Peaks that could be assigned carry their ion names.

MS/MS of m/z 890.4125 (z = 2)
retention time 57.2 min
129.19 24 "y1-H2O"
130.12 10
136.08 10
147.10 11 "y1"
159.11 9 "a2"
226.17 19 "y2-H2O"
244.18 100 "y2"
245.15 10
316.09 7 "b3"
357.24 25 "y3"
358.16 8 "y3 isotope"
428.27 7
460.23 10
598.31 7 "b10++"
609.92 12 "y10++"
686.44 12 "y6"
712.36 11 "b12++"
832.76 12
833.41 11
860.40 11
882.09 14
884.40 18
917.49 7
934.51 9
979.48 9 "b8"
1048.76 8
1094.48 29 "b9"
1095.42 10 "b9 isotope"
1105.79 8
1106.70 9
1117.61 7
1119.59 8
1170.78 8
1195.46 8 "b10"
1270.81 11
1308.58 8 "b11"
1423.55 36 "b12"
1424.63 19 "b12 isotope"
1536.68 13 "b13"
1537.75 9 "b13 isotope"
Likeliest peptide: DAEMDRNFDTLDLPK [0.99]
Chemical formula: C75H118N20O28S | Precursor mass error: -2.3 ppm | Bonds covered: 9 of 14 | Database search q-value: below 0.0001 | Taxon: Mus musculus | Precursor neutral mass: 1778.810 Da

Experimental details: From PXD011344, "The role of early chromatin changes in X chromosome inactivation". Sampled organism(s): Mus musculus. Conditions of this sample: strain: TX1072 female embryonic stem cell line or derived clone; material: embryonic stem cell nuclear extract; extract: anti-FLAG immunoprecipitation, on-bead digest. enzyme=trypsin. Fragmentation was carried out by HCD, with Orbitrap Fusion as the instrument. Fragments were measured at unit resolution, so match them within 0.5 m/z.